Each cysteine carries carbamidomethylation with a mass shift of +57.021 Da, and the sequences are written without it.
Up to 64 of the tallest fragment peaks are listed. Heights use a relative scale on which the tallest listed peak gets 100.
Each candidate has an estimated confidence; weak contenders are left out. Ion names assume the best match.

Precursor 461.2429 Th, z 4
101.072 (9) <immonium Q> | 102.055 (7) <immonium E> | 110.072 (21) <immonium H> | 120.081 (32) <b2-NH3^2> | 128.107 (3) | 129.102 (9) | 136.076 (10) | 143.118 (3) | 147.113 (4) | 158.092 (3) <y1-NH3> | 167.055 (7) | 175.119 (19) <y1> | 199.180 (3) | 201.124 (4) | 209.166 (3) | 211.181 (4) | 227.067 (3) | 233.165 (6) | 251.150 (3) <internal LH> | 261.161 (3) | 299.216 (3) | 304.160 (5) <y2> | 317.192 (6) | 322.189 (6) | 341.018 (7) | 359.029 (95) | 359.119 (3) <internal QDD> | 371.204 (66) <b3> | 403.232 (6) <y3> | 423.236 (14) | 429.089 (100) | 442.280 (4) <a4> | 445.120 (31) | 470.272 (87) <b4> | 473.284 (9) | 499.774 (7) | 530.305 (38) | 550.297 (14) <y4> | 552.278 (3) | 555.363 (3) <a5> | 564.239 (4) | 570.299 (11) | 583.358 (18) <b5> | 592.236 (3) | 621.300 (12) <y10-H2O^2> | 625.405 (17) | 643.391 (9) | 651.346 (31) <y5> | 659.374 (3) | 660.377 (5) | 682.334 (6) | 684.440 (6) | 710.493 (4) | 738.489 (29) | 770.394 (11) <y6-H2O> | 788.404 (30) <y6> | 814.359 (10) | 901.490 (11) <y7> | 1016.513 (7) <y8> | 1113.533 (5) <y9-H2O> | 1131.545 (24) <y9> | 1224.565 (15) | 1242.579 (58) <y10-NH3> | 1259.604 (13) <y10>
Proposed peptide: RVDVLQDDLHTFVER (almost certain, 99%)
Mods: none; Theoretical neutral mass: 1840.9432 Da; Mass error: -0.4 ppm; Explained intensity: 50%; Backbone bonds with an ion: 12 of 14; Source protein: MYB binding protein 1a (MYBBP1A, A0A8V1AI99); Residues: 899-913; Organism: Gallus gallus

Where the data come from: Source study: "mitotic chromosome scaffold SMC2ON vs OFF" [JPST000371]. Sample organism: Gallus gallus. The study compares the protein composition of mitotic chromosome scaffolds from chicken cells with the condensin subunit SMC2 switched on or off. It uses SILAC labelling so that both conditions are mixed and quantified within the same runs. Mitotic chromosome scaffolds isolated from SILAC-labelled cells with SMC2 on or off, mixed, digested and analysed by LC-MS/MS with HCD on an LTQ Orbitrap Velos. Recorded for this sample: material: mitotic chromosome scaffold; silac mix: SMC2 on versus SMC2 off. Peptides were generated by digestion with trypsin. Instrument = LTQ Orbitrap Velos.